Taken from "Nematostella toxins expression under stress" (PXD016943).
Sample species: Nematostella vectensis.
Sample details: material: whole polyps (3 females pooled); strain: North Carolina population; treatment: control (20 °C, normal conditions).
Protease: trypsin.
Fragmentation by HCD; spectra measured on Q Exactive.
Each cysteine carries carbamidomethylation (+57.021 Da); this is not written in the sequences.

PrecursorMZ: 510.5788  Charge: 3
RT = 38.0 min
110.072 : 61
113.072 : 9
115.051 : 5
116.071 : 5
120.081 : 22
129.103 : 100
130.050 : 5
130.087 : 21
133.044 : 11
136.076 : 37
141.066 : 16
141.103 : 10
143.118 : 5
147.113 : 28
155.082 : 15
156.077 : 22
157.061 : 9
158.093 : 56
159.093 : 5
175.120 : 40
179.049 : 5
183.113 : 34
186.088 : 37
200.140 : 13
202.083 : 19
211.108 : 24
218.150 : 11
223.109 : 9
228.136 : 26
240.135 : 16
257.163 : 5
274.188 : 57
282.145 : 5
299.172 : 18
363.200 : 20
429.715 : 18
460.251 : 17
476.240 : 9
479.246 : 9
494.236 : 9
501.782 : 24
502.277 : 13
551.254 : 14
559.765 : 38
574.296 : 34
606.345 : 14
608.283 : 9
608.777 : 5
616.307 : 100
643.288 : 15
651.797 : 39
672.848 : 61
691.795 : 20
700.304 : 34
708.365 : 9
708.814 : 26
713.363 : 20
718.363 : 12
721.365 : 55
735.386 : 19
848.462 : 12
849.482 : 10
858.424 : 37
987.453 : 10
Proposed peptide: LNSNNEHFNGEVR
Estimated confidence: high
Precursor error: +8.3 ppm
Share of listed intensity explained: 43%
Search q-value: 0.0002
Protein match: Uncharacterized protein (NEMVEDRAFT_v1g203643, A7RXK8)
Observed mass: 1528.715 Da
Peak annotations:
110.072 : 61 immonium H
113.072 : 9 unassigned
115.051 : 5 unassigned
116.071 : 5 unassigned
120.081 : 22 immonium F
129.103 : 100 unassigned
130.050 : 5 unassigned
130.087 : 21 unassigned
133.044 : 11 unassigned
136.076 : 37 unassigned
141.066 : 16 unassigned
141.103 : 10 unassigned
143.118 : 5 unassigned
147.113 : 28 unassigned
155.082 : 15 unassigned
156.077 : 22 unassigned
157.061 : 9 unassigned
158.093 : 56 y1-NH3
159.093 : 5 unassigned
175.120 : 40 y1
179.049 : 5 unassigned
183.113 : 34 unassigned
186.088 : 37 unassigned
200.140 : 13 a2
202.083 : 19 int NS
211.108 : 24 b2-NH3
218.150 : 11 unassigned
223.109 : 9 unassigned
228.136 : 26 b2
240.135 : 16 unassigned
257.163 : 5 y2-NH3
274.188 : 57 y2
282.145 : 5 unassigned
299.172 : 18 unassigned
363.200 : 20 unassigned
429.715 : 18 y7++
460.251 : 17 y4
476.240 : 9 unassigned
479.246 : 9 unassigned
494.236 : 9 y8++
501.782 : 24 unassigned
502.277 : 13 unassigned
551.254 : 14 y9++
559.765 : 38 unassigned
574.296 : 34 y5
606.345 : 14 unassigned
608.283 : 9 y10++
608.777 : 5 unassigned
616.307 : 100 unassigned
643.288 : 15 y11-NH3++
651.797 : 39 y11++
672.848 : 61 unassigned
691.795 : 20 unassigned
700.304 : 34 y12-NH3++
708.365 : 9 unassigned
708.814 : 26 y12++
713.363 : 20 unassigned
718.363 : 12 unassigned
721.365 : 55 y6
735.386 : 19 unassigned
848.462 : 12 unassigned
849.482 : 10 unassigned
858.424 : 37 y7
987.453 : 10 y8